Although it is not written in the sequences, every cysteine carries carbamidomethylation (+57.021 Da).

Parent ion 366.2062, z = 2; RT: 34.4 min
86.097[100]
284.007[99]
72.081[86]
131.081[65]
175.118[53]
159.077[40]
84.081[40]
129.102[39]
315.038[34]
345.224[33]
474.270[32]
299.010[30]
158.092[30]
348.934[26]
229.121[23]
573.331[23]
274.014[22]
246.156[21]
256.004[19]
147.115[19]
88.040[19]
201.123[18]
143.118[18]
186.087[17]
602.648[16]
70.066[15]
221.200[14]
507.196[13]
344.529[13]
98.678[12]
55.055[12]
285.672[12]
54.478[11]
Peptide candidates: {"SAVEVAR": "80%", "GTIDVAR": "20%"}
Another sequence also explains some of the peaks.
Labelled peaks (first sequence):
- 175.12: y1
- 246.16: y2
- 345.22: y3
- 474.27: y4
- 573.33: y5
- 159.08: b2
- 158.09: y1-NH3
- 229.12: y4-NH3 2+
- 131.08: a2
- 72.08: imm V

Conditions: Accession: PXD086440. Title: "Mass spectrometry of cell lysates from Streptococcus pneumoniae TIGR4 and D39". The study's record names Streptococcus pneumoniae TIGR4 and Streptococcus pneumoniae D39. The protease used was trypsin. The data come from Q Exactive HF.